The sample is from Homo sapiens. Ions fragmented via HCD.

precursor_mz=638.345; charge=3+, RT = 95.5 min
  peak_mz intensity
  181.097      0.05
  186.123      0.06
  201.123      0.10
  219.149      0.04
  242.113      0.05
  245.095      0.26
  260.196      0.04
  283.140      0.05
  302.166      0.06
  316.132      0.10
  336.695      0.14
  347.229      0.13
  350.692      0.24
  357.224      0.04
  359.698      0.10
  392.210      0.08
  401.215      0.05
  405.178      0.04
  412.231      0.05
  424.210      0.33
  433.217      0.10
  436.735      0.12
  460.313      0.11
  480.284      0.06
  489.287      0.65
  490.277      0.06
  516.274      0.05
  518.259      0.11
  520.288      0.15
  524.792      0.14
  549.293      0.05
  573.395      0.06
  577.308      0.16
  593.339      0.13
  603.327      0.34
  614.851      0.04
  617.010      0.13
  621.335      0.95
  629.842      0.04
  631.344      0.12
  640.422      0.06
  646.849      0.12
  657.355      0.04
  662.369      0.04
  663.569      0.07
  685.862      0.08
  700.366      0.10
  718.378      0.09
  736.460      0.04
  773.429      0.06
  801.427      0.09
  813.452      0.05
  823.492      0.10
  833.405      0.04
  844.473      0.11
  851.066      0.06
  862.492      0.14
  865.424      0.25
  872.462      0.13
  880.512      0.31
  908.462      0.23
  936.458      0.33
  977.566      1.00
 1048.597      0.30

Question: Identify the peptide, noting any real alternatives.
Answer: RVTYTPM[Oxidation]APGSYLISIK
Conf.: confident, 99%

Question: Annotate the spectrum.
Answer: 260.196 = y2+, 347.229 = y3+, 460.313 = y4+, 573.395 = y5+, 736.460 = y6+, 823.492 = y7+, 880.512 = y8+, 977.566 = y9+, 489.287 = y9++, 1048.597 = y10+, 646.849 = y12++, 357.224 = b3+, 520.288 = b4+, 621.335 = b5+, 359.698 = b6++, 865.424 = b7+, 433.217 = b7++, 936.458 = b8+, 480.284 = y9-H2O++, 614.851 = y12-CH4SO++, 603.327 = b5-H2O+, 302.166 = b5-H2O++, 350.692 = b6-H2O++, 801.427 = b7-CH4SO+, 424.210 = b7-H2O++, 872.462 = b8-CH4SO+, 593.339 = a5+, 908.462 = a8+, 617.010 = precursor-CH4SO+++, 201.123 = internal VT, 242.113 = internal PGS, 245.095 = internal PM[Oxidation], 316.132 = internal PM[Oxidation]A, 405.178 = internal PGSY, 518.259 = internal PGSYL, 631.344 = internal PGSYLI

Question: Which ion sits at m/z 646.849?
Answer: m/z 646.849, ion y12++, the last 12 residues (PMAPGSYLISIK), charge 2+.

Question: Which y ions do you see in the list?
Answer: y2, y3, y4, y5, y6, y7, y8, y9, y10 and y12.